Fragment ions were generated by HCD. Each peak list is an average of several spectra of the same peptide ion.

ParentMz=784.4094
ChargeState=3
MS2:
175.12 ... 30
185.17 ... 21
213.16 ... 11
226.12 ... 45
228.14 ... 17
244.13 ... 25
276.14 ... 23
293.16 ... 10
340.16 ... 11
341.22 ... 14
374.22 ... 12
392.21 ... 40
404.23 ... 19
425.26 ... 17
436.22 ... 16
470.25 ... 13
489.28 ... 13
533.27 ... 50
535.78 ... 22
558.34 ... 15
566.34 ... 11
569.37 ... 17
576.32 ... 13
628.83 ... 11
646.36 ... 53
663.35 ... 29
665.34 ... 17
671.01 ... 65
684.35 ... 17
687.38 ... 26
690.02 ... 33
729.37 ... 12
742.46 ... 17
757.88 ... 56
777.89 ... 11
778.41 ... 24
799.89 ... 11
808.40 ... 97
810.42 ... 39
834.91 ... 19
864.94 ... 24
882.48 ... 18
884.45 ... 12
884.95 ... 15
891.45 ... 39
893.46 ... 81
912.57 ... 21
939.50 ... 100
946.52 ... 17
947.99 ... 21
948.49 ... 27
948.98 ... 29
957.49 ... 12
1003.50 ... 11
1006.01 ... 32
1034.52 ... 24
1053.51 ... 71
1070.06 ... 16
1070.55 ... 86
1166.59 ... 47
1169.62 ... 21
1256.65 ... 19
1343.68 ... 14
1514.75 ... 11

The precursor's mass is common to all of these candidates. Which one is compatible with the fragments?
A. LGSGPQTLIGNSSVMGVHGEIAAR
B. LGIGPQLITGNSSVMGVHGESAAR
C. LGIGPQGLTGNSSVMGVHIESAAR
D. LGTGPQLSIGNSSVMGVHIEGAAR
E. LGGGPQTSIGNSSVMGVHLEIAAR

C
b and y ions matched in the spectrum: 2 for A, 10 for B, 25 for C, 3 for D and 3 for E.

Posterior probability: 99%
Ion assignments: y1 175.12, y4 404.23, y5 533.27, y6 646.36, y7^2+ 392.21, y8 882.48, y9 939.50, y9^2+ 470.25, y10 1070.55, y10^2+ 535.78, y11 1169.62, y12 1256.65, y12^2+ 628.83, y13 1343.68, y14^2+ 729.37, y15 1514.75, y15^2+ 757.88, y16^2+ 808.40, y17^2+ 864.94, y18^2+ 893.46, y19^2+ 957.49, y20^2+ 1006.01, y21^2+ 1034.52, y21^3+ 690.02, b4 341.22, b6 566.34, y13-H2O^2+ 663.35, y16-NH3^2+ 799.89, y18-H2O^2+ 884.45, y18-NH3^2+ 884.95, y19-NH3^2+ 948.98, precursor-H2O^3+ 778.41, int PQ 226.12, int GIG 228.14, int GPQG 340.16